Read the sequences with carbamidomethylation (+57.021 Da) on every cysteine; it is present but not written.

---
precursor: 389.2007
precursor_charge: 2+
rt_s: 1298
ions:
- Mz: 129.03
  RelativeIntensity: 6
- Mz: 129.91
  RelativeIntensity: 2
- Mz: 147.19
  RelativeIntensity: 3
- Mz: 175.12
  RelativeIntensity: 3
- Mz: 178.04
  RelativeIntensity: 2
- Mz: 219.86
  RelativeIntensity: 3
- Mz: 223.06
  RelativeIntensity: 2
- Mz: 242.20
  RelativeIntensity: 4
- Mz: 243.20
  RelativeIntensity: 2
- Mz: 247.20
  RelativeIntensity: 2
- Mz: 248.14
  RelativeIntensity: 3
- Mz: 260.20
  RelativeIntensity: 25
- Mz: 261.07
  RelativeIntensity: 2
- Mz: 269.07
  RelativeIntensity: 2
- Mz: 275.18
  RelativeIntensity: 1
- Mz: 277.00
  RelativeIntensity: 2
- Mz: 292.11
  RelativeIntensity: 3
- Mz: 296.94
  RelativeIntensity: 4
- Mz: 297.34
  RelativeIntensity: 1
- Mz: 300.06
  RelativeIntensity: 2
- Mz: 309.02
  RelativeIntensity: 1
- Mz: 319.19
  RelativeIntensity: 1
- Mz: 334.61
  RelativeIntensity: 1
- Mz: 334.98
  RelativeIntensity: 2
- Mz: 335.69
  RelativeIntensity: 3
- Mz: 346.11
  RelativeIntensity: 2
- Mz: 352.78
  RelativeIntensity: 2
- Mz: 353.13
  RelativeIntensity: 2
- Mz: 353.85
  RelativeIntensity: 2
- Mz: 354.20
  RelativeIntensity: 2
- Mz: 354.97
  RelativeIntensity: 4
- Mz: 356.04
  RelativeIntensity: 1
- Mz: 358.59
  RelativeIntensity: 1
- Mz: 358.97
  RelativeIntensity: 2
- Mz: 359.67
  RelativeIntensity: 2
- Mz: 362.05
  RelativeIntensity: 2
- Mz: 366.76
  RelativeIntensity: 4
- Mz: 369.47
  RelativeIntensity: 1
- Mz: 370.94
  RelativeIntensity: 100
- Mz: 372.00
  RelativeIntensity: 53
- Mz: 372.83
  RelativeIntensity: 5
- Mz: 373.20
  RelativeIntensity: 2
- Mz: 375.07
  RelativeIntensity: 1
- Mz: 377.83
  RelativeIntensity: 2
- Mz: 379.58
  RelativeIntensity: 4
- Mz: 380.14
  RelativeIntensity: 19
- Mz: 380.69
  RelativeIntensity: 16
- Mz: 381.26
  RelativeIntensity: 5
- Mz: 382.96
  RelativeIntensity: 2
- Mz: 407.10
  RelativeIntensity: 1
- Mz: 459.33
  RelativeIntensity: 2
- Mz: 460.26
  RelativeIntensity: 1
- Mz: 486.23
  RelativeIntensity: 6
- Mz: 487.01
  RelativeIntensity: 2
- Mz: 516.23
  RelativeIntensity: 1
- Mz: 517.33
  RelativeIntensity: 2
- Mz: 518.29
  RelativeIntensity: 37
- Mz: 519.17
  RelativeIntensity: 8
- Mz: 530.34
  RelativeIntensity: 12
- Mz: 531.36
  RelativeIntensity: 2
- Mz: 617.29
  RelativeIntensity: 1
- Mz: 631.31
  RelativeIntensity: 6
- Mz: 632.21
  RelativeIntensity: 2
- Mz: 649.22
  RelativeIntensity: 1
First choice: CSAAQLK
P(correct): 85%
Other candidates: something else, probability 15%
Molecular formula: C31H56N10O11S | Monoisotopic mass: 776.3851 Da | Mass error: +2.3 ppm | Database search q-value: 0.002 | Measured neutral mass: 776.387 Da | Stretches of unproven order: C1-S2, A4-Q5
Peak annotations:
147.19: y1
260.20: y2
459.33: y4
530.34: y5
248.14: b2
518.29: b5
631.31: b6
242.20: y2-H2O
380.14: prec-H2O++
519.17: b5 M+1
531.36: y5 M+1
632.21: b6 M+1

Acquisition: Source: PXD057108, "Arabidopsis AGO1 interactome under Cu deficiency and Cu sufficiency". Species: Arabidopsis thaliana. Conditions of this sample: strain: Col-0; material: seedlings; time: 12 days growth; extract: Strep-Tactin affinity purification of TST-AGO1 complexes. The digesting enzyme was trypsin. Fragment spectra were generated by CID and measured on Orbitrap Fusion. MS2 resolution: low (0.5 m/z tolerance).